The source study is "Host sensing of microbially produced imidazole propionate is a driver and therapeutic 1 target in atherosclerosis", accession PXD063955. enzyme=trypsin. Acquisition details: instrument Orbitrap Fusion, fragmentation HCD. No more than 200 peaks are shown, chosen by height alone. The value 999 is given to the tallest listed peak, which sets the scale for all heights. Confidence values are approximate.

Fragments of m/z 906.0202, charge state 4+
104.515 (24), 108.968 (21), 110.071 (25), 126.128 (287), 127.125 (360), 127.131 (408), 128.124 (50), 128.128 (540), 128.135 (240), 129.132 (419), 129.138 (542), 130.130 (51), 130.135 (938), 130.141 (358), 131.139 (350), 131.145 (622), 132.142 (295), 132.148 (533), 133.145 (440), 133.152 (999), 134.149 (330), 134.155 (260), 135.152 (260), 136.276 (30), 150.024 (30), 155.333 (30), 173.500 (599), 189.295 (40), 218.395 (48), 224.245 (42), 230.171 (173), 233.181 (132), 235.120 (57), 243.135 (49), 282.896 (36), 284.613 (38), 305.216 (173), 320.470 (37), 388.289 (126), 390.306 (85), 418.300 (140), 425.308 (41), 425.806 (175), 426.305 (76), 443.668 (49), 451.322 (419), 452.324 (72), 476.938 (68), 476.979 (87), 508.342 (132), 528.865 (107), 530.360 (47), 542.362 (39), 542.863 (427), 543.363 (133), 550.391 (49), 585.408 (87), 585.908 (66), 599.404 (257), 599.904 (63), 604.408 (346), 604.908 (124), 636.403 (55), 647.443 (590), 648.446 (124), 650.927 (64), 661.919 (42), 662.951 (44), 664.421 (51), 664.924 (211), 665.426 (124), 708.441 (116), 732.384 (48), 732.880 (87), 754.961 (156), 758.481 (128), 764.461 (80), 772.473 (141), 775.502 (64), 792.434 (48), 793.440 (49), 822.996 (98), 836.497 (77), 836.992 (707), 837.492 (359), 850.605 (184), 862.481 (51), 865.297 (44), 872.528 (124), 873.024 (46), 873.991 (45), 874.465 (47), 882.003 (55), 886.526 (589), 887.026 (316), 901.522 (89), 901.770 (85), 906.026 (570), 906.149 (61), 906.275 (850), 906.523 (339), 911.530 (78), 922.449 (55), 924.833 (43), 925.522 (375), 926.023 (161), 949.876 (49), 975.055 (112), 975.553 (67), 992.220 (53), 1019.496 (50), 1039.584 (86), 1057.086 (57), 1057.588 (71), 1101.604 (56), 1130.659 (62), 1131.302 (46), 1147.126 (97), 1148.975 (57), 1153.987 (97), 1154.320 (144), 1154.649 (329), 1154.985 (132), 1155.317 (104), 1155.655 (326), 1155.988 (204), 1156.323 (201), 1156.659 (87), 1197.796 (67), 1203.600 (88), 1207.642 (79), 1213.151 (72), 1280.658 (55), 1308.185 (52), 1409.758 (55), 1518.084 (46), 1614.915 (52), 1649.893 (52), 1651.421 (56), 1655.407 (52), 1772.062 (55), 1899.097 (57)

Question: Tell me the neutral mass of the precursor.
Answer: 3620.052 Da, where the mass equals 4 times (m/z − 1.00728).

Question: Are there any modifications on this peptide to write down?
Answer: Yes, the peptide is modified: a TMTpro tag on the N-terminus, a TMTpro tag on K2, a TMTpro tag on K16 and a TMTpro tag on K20.

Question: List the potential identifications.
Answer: [TMTpro]-IK[TMTpro]PHLMSQEVPEDWDK[TMTpro]QPVK[TMTpro] - near certain

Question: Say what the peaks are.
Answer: 451.322 y1, 550.391 y2, 647.443 y3, 775.502 y4, 604.408 y5(2+), 661.919 y6(2+), 754.961 y7(2+), 925.522 y10(2+), 975.055 y11(2+), 1039.584 y12(2+), 1147.126 y14(2+), 418.300 b1, 850.605 b2, 425.806 b2(2+), 542.863 b4(2+), 1197.796 b5, 599.404 b5(2+), 664.924 b6(2+), 708.441 b7(2+), 772.473 b8(2+), 836.992 b9(2+), 886.526 b10(2+), 1057.086 b13(2+), 1207.642 b15(2+), 992.220 b17(3+), 758.481 y4-NH3, 390.306 a1, 901.522 p-H2O(4+), 901.770 p-NH3(4+), 906.026 p(4+), 235.120 int(PH), 530.360 int(K[TMTpro]P), 862.481 int(WDK[TMTpro]Q), 110.071 H immonium, 305.216 tag ion, 126.128 reporter ion, 127.125 reporter ion, 127.131 reporter ion, 128.124 reporter ion, 128.128 reporter ion, 128.135 reporter ion, 129.132 reporter ion, 129.138 reporter ion, 130.130 reporter ion, 130.135 reporter ion, 130.141 reporter ion, 131.139 reporter ion, 131.145 reporter ion, 132.142 reporter ion, 132.148 reporter ion, 133.145 reporter ion, 133.152 reporter ion, 134.149 reporter ion, 134.155 reporter ion, 135.152 reporter ion, 426.305 b2(2+) M+1, 452.324 y1 M+1, 543.363 b4(2+) M+1, 599.904 b5(2+) M+1, 604.908 y5(2+) M+1, 648.446 y3 M+1, 665.426 b6(2+) M+1, 837.492 b9(2+) M+1, 887.026 b10(2+) M+1, 906.275 p(4+) M+1, 906.523 p(4+) M+2, 926.023 y10(2+) M+1, 975.553 y11(2+) M+1, 1057.588 b13(2+) M+1